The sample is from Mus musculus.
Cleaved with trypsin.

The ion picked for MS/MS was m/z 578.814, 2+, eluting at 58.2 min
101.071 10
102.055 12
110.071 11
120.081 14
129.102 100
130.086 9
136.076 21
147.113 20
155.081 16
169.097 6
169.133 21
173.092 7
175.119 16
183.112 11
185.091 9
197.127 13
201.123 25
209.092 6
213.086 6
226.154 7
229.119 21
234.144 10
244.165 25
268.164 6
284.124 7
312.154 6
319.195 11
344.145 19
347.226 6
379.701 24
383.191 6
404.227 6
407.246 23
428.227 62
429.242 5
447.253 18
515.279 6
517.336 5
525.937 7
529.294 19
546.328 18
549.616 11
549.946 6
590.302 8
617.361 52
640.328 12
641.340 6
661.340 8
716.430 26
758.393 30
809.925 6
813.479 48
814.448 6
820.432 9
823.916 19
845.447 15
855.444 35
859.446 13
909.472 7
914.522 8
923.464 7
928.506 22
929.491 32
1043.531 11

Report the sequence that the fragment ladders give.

For the precursor at m/z 578.814 in charge state 2+, the neutral mass is 1155.613 Da.

y ladder (C-terminus first), start = water + proton (19.018):
y1 147.113: +128.095 = K
y3 319.195: +172.082 = perhaps A + T (order unknown)
y4 447.253: +128.058 = Q
y5 546.328: +99.075 = V
y6 617.361: +71.033 = A
y7 716.430: +99.069 = V
y8 813.479: +97.049 = P
y9 928.506: +115.027 = D
y10 1043.531: +115.025 = D
The gap from the last y ion to the whole peptide (MH+) is 113.09, which corresponds to L/I

For the b series, read from the N-terminus and start from a proton (1.007):
b2 229.119: +228.112 = perhaps D + L/I, or E + V, or M + P (order unknown)
b3 344.145: +115.026 = D

Partial sequence: LDDPVAVQ[172.082 Da]K. Leu and Ile weigh the same, so both are written L.

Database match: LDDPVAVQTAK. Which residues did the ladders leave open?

- TA: calculated 172.085, observed 172.082
The peptide's calculated mass is 1155.614 Da.

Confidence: near certain, 99%
Fragment assignments:
* 147.113 = y1
* 319.195 = y3
* 447.253 = y4
* 546.328 = y5
* 617.361 = y6
* 716.430 = y7
* 813.479 = y8
* 407.246 = y8++
* 928.506 = y9
* 1043.531 = y10
* 229.119 = b2
* 344.145 = b3
* 129.102 = y1-H2O
* 130.086 = y1-NH3
* 429.242 = y4-H2O
* 529.294 = y5-NH3
* 820.432 = b8-H2O
* 201.123 = a2
* 268.164 = internal PVA
* 312.154 = internal DPV
* 383.191 = internal DPVA
* 101.071 = immonium Q